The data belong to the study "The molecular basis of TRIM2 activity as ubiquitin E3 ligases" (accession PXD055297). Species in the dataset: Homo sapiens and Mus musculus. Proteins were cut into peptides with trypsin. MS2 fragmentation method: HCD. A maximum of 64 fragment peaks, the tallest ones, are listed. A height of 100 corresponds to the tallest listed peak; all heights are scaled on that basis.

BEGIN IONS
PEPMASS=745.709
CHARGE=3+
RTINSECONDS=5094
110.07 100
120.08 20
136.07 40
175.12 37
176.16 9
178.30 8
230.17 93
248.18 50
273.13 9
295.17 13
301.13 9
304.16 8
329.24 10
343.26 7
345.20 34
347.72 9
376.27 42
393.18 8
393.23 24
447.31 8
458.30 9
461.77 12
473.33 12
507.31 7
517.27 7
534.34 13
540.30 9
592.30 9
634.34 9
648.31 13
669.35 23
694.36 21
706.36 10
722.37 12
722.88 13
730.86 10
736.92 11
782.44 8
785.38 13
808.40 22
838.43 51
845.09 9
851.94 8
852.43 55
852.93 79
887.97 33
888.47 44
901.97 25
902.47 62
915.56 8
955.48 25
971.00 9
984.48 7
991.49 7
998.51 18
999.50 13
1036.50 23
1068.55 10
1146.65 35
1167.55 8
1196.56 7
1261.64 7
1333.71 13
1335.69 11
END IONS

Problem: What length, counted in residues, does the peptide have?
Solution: 17 amino acid residues.

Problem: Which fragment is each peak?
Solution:
175.12: y1 +R
304.16: y2 +E
517.27: y4 +NV
648.31: y5 +M
785.38: y6 +H
393.18: y6++
955.48: y8 +GL
1068.55: y9 +L
694.36: b4
808.40: b5 +N
1036.50: b7 +LD
1167.55: b8 +M
110.07: imm. H
120.08: imm. F
230.17: intact tag

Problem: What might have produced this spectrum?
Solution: [TMT6plex]-FTTDNLDMLGLHMNVER
Estimated confidence: confident

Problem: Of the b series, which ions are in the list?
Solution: b4, b5, b7 and b8.

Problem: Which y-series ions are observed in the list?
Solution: y1, y2, y4, y5, y6, y8 and y9.

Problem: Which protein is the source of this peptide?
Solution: Zinc finger homeobox protein 3 (ZFHX3, Q15911, Homo sapiens), residues 953 to 969 (not unique: other genes encoding it, 1).